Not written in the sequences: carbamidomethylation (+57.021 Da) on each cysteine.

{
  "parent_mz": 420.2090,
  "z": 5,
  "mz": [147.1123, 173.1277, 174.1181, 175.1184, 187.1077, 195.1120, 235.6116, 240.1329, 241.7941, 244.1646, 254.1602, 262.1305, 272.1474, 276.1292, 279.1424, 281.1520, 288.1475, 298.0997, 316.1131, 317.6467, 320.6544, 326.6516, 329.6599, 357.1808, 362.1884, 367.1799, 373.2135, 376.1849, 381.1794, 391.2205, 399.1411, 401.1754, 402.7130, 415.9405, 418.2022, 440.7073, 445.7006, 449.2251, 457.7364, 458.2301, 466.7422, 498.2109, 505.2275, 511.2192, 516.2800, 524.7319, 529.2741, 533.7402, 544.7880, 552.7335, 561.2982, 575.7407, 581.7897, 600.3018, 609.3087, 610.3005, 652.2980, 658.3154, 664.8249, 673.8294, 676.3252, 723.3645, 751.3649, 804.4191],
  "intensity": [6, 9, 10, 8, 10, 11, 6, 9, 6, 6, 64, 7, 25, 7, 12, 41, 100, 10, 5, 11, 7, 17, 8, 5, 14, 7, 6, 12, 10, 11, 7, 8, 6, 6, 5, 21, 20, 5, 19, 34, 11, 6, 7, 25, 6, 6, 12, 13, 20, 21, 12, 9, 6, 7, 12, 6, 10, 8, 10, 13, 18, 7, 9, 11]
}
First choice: RPHCTVEEGVQKDEREK - 99%
Calculated monoisotopic mass: 2096.0069 Da; Share of listed intensity explained: 62%; Bond coverage: 13 of 16; Source protein: Sentrin-specific protease 2 (Senp2, Q91ZX6); Protein positions: 200-216; Neutral mass: 2096.009 Da
Assignments:
mz,ion
147.1123,y1+
561.2982,y4+
281.1520,y4++
676.3252,y5+
804.4191,y6+
402.7130,y6++
466.7422,y7++
516.2800,y8++
544.7880,y9++
609.3087,y10++
673.8294,y11++
723.3645,y12++
254.1602,b2+
391.2205,b3+
276.1292,b4++
652.2980,b5+
326.6516,b5++
751.3649,b6+
376.1849,b6++
440.7073,b7++
505.2275,b8++
533.7402,b9++
272.1474,y4-H2O++
658.3154,y5-H2O+
329.6599,y5-H2O++
457.7364,y7-H2O++
458.2301,y7-NH3++
600.3018,y10-H2O++
664.8249,y11-H2O++
187.1077,b3-H2O++
317.6467,b5-H2O++
367.1799,b6-H2O++
524.7319,b9-H2O++
298.0997,int(HC)
316.1131,int(EEG)
399.1411,int(HCT)
401.1754,int(DER)
498.2109,int(HCTV)
529.2741,int(KDER)

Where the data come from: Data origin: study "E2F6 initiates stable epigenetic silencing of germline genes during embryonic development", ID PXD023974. Origin (species): Mus musculus. The sample: strain: E14TG2a embryonic stem cells; material: nuclear extract; genotype: control (no tagged E2F6); treatment: anti-HA immunoprecipitation. Measurements were performed with Q Exactive Plus as the instrument.